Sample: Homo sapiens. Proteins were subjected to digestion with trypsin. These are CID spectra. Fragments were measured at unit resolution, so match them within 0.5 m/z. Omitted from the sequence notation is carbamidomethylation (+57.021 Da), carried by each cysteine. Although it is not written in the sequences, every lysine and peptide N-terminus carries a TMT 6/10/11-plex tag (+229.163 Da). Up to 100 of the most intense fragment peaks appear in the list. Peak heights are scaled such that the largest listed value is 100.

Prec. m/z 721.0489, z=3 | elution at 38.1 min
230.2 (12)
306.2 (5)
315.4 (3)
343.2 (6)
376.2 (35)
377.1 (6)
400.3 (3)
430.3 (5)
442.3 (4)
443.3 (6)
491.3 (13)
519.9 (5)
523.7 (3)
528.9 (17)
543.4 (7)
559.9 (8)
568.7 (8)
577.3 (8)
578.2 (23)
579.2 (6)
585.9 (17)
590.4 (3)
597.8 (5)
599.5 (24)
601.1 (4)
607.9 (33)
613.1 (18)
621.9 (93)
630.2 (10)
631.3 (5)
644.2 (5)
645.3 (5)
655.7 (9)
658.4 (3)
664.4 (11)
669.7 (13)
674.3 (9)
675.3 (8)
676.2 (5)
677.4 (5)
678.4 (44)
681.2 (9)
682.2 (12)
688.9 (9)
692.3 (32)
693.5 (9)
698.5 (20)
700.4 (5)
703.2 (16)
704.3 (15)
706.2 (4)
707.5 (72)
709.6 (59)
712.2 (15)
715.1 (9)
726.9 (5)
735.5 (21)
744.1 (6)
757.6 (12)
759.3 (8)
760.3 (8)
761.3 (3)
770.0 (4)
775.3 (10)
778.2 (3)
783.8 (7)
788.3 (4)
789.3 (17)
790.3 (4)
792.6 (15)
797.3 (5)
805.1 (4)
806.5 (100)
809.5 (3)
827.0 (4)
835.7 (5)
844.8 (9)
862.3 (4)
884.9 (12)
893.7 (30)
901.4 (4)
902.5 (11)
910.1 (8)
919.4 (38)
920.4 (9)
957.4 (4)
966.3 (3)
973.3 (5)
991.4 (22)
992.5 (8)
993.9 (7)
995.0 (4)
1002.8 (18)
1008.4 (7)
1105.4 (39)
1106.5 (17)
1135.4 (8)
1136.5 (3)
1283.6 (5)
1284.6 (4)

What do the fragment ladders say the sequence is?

Precursor neutral mass is 2160.125 Da (m/z 721.0489, charge state 3+).

y-ion ladder, read starting at the C-terminus, from H2O plus a proton (19.018):
y1 376.2: +357.2 = K(+229.16)
y2 491.3: +115.1 = D
y3 578.2: +86.9 = S
y4 692.3: +114.1 = N
y5 806.5: +114.2 = N
y6 919.4: +112.9 = L/I
From the last y ion to the whole peptide (MH+): 1241.7 = an unread stretch

Take a proton (1.007) as the start and read the b series from the N-terminus:
b1 343.2: +342.2 = L/I with the terminal +229.16
b2 430.3: +87.1 = S
b3 543.4: +113.1 = L/I
b4 674.3: +130.9 = M
b5 775.3: +101.0 = T
b6 862.3: +87.0 = S
b7 991.4: +129.1 = E
b8 1105.4: +114.0 = N

Across the two ladders, b 1105.4 to the complement of y 919.4: 137.3 = H

It matches LSIMTSENHLNNSDK, which is 2160.125 Da by calculation. The steps do not tell L from I, so the letters chosen there are not shown by the ladders.

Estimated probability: 0.99
Identified fragments:
376.2 y1
491.3 y2
578.2 y3
692.3 y4
806.5 y5
919.4 y6
528.9 y7++
585.9 y8++
910.1 y14++
343.2 b1
430.3 b2
543.4 b3
674.3 b4
775.3 b5
862.3 b6
991.4 b7
1105.4 b8
621.9 b9++
678.4 b10++
735.5 b11++
792.6 b12++
893.7 b14++
788.3 y5-H2O
789.3 y5-NH3
902.5 y6-NH3
715.1 parent-H2O+++
377.1 y1 M+1
579.2 y3 M+1
693.5 y4 M+1
790.3 y5-NH3 M+1
920.4 y6 M+1
992.5 b7 M+1
1106.5 b8 M+1